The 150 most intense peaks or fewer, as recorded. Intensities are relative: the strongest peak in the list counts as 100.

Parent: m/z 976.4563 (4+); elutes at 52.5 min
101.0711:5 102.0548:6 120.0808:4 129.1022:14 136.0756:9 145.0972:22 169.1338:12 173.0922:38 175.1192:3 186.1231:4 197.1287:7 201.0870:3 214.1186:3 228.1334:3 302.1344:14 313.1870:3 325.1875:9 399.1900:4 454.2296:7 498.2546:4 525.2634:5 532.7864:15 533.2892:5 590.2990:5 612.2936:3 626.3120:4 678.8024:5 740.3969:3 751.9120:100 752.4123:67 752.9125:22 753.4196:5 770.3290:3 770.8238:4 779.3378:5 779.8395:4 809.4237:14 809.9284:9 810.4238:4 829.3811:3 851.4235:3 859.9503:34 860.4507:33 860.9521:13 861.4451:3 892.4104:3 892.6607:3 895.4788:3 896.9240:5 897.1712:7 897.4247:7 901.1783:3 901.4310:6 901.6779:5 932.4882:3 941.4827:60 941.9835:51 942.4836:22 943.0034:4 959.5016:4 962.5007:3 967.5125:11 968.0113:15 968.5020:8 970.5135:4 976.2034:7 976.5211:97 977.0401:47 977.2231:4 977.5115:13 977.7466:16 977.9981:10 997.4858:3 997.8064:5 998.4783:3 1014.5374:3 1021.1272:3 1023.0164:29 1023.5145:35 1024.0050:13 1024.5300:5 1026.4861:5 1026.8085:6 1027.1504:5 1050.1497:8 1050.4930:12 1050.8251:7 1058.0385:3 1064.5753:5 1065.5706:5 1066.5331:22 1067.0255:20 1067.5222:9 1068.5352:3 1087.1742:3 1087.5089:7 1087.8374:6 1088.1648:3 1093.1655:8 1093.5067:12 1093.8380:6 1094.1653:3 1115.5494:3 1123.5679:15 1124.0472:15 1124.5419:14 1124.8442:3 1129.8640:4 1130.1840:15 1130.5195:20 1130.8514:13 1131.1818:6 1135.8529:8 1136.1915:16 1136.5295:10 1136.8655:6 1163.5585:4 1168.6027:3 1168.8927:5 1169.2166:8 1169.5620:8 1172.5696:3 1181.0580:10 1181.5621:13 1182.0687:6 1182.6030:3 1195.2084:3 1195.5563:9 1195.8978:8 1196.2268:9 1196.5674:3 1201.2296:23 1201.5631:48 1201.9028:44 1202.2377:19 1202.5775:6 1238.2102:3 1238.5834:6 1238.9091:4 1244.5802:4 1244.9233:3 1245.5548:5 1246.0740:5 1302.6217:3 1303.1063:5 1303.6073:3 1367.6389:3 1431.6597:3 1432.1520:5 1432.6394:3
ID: TAEPVQEASKEENEDNSYYTDPLIDAAMEIFRAR
Assignment confidence: secure
PTMs: none | Molecular formula: C167H256N44O62S | Mass error: +0.2 ppm | Precursor neutral mass: 3901.796 Da | Order not shown by the fragments: T1-A2, N13-E14, P22-I24, A26-A33
Interpreted peaks: 101.0711 -> Imm-Q | 102.0548 -> Imm-E | 120.0808 -> Imm-F | 136.0756 -> Imm-Y | 145.0972 -> a2 | 169.1338 -> int. PV-CO | 173.0922 -> b2 | 175.1192 -> y1 | 197.1287 -> int. PV | 201.0870 -> int. AE | 228.1334 -> int. VQ | 302.1344 -> b3 | 325.1875 -> int. PVQ | 399.1900 -> b4 | 454.2296 -> int. EPVQ | 498.2546 -> b5 | 525.2634 -> int. PVQEA | 532.7864 -> y9++ | 533.2892 -> y9++ iso1 | 590.2990 -> y10++ | 626.3120 -> b6 | 751.9120 -> y13++ | 752.4123 -> y13++ iso1 | 752.9125 -> y13++ iso2 | 753.4196 -> y13++ iso3 | 809.4237 -> y14++ | 809.9284 -> y14++ iso1 | 810.4238 -> y14++ iso2 | 851.4235 -> y15-NH3++ | 859.9503 -> y15++ | 860.4507 -> y15++ iso1 | 860.9521 -> y15++ iso2 | 901.1783 -> y31++++ | 901.4310 -> y31++++ iso1 | 901.6779 -> y31++++ iso2 | 932.4882 -> y16-H2O++ | 941.4827 -> y16++ | 941.9835 -> y16++ iso1 | 942.4836 -> y16++ iso2 | 997.4858 -> y25+++ | 1023.0164 -> y17++ | 1023.5145 -> y17++ iso1 | 1026.4861 -> y26+++ | 1050.1497 -> y27+++ | 1050.4930 -> y27+++ iso1 | 1050.8251 -> y27+++ iso2 | 1064.5753 -> y9 | 1065.5706 -> y9 iso1 | 1066.5331 -> y18++ | 1067.0255 -> y18++ iso1 | 1067.5222 -> y18++ iso2 | 1093.1655 -> y28+++ | 1093.5067 -> y28+++ iso1 | 1093.8380 -> y28+++ iso2 | 1094.1653 -> y28+++ iso3 | 1123.5679 -> y19++ | 1135.8529 -> y29+++ | 1136.1915 -> y29+++ iso1 | 1136.5295 -> y29+++ iso2 | 1136.8655 -> y29+++ iso3 | 1168.8927 -> y30+++ | 1172.5696 -> y20-NH3++ | 1181.0580 -> y20++ | 1181.5621 -> y20++ iso1 | 1182.0687 -> y20++ iso2 | 1201.2296 -> y31+++ | 1201.5631 -> y31+++ iso1 | 1201.9028 -> y31+++ iso2 | 1202.2377 -> y31+++ iso3 | 1302.6217 -> y22++ | 1431.6597 -> y24++ | 1432.1520 -> y24++ iso1

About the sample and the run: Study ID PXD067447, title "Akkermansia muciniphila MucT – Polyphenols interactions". The sample material stems from Akkermansia muciniphila ATCC BAA-835. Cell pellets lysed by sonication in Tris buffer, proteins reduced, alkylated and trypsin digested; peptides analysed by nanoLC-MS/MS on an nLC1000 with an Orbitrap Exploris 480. Sample conditions: strain: MucT (ATCC BAA-835); material: cells; medium: basal medium; treatment: vehicle control; time: 21 h. Enzyme: trypsin. Spectra were acquired by HCD fragmentation; the instrument was Orbitrap Exploris 480.